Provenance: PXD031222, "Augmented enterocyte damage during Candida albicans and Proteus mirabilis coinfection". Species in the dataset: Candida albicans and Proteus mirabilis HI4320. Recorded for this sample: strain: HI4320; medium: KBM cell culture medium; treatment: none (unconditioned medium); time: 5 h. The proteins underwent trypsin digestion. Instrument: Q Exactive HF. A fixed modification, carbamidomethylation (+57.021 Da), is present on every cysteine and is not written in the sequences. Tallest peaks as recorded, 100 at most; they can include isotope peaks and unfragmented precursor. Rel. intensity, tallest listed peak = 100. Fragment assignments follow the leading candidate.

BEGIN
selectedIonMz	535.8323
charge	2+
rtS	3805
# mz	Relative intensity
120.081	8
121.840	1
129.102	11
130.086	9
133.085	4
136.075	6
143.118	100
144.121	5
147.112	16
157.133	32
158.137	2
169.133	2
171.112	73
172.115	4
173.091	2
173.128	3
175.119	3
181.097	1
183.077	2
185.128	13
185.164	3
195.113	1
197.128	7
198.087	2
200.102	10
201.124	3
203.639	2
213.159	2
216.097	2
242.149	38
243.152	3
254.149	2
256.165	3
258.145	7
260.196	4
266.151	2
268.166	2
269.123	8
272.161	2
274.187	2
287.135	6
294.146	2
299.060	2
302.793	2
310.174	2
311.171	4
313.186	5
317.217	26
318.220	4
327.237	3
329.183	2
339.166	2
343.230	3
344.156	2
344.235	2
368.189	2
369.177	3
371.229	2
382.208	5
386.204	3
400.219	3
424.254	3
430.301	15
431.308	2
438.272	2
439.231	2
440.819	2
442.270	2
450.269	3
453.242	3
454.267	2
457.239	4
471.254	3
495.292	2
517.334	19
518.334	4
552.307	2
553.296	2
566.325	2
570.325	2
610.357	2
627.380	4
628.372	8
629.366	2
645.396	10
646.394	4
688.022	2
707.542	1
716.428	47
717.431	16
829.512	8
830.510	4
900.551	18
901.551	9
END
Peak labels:
y1-18	129.102
y1-17	130.086
a2	143.118
a2 13C	144.121
y1	147.112
internal-AI-28	157.133
internal-AI-28 13C	158.137
b2	171.112
b2 13C	172.115
internal-SI-28	173.128
internal-AI	185.128
internal-QS-18	198.087
internal-AQ	200.102
internal-SI	201.124
internal-QS	216.097
b3	242.149
b3 13C	243.152
internal-AIA	256.165
internal-SIG	258.145
y2	260.196
internal-AQS-18	269.123
internal-AQS	287.135
internal-QSI-18	311.171
internal-IAQ	313.186
y3	317.217
y3 13C	318.220
internal-QSI	329.183
internal-SIGI	371.229
internal-QSIG	386.204
internal-IAQS	400.219
y4	430.301
y4 13C	431.308
y5	517.334
y5 13C	518.334
y6-18	627.380
y6	645.396
y6 13C	646.394
y7	716.428
y7 13C	717.431
y8	829.512
y8 13C	830.510
y9	900.551
y9 13C	901.551
Sequence: AVAIAQSIGIK
Chance of being right: 99%
Mass error: +0.5 ppm
Intensity explained: 81%
Taxon: Proteus mirabilis
Precursor neutral mass: 1069.650 Da
Order taken from the database: A1-V2